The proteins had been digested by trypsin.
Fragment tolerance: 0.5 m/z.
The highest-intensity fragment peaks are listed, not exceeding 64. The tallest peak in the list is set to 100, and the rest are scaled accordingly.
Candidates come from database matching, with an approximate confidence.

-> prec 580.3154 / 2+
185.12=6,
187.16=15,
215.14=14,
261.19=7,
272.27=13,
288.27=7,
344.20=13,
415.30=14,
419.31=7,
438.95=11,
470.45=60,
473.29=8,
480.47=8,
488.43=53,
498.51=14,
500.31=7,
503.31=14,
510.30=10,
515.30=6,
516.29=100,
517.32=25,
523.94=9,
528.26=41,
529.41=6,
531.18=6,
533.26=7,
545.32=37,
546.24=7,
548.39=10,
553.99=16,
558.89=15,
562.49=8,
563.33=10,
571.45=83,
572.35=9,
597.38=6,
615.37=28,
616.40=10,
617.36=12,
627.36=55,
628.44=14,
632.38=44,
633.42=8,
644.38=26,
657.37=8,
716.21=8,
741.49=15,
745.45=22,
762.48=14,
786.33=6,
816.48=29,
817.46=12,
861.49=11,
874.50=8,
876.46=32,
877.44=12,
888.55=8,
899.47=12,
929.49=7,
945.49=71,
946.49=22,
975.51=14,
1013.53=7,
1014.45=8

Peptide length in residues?
The peptide is 10 residues long.

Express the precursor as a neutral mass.
1158.616 Da; that is (m/z − 1.00728) times 2.

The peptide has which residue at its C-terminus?
K, that is, lysine.

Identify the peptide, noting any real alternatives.
TLEAIEELNK (near certain, 99%)

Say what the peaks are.
a2+ = 187.16, b2+ = 215.14, y2+ = 261.19, b3+ = 344.20, b4+ = 415.30, y8++ = 473.29, a5+ = 500.31, y4+ = 503.31, b5-H2O+ = 510.30, b5+ = 528.26, b5+ M+1 = 529.41, prec-H2O++ = 571.45, y5-NH3+ = 615.37, y5-NH3+ M+1 = 616.40, y5+ = 632.38, y5+ M+1 = 633.42, b6+ = 657.37, y6+ = 745.45, b7+ = 786.33, y7+ = 816.48, y7+ M+1 = 817.46, b8+ = 899.47, y8+ = 945.49, y8+ M+1 = 946.49, b9+ = 1013.53

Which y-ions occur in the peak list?
y2, y4, y5, y6, y7 and y8.

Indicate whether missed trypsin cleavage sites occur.
No missed cleavages.

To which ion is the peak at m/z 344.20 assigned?
m/z 344.20 is b3+: the first 3 residues (TLE), charge 1+.